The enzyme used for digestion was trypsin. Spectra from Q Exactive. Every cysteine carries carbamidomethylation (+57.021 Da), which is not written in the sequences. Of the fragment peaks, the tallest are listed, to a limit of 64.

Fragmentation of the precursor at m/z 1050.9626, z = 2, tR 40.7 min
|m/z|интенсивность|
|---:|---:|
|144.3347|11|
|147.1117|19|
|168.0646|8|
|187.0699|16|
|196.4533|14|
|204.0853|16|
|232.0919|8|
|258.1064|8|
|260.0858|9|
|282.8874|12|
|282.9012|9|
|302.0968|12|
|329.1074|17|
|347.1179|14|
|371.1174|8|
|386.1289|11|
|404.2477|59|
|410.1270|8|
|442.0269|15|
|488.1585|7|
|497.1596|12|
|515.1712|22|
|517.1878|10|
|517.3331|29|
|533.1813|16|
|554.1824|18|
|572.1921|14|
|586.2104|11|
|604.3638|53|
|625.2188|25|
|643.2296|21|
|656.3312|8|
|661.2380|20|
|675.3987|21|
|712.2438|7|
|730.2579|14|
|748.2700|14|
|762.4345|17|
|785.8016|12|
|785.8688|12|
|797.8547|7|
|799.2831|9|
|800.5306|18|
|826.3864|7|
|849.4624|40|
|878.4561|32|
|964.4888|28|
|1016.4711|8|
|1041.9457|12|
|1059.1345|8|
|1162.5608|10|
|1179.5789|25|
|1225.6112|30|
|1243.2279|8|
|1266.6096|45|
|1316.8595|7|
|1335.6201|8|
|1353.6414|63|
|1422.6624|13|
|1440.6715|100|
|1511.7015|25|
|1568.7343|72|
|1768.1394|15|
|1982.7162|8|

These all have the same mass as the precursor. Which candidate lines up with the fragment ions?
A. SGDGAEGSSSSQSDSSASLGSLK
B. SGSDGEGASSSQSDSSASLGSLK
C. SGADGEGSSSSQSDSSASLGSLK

B = SGSDGEGASSSQSDSSASLGSLK.

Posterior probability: 99%
Marked peaks: 1440.6715 y15+; 1568.7343 y17+; 1353.6414 y14+; 404.2477 y4+; 604.3638 y6+; 1266.6096 y13+; 849.4624 y9+; 517.3331 y5+; 964.4888 y10+; 1511.7015 y16+; 1179.5789 y12+; 515.1712 b6-H2O+; 643.2296 b8-H2O+; 675.3987 y7+; 661.2380 b8+; 147.1117 y1+; 329.1074 b4-H2O+; 762.4345 y8+; 187.0699 GE internal; 533.1813 b6+; 572.1921 b7-H2O+; 730.2579 b9-H2O+; 347.1179 b4+; 748.2700 b9+; 1422.6624 y15-H2O+; 1041.9457 precursor-H2O++; 302.0968 DGE internal; 386.1289 b5-H2O+; 1162.5608 y12-NH3+; 260.0858 GSD internal; 258.1064 EGA internal; 1335.6201 y14-H2O+; 232.0919 b3+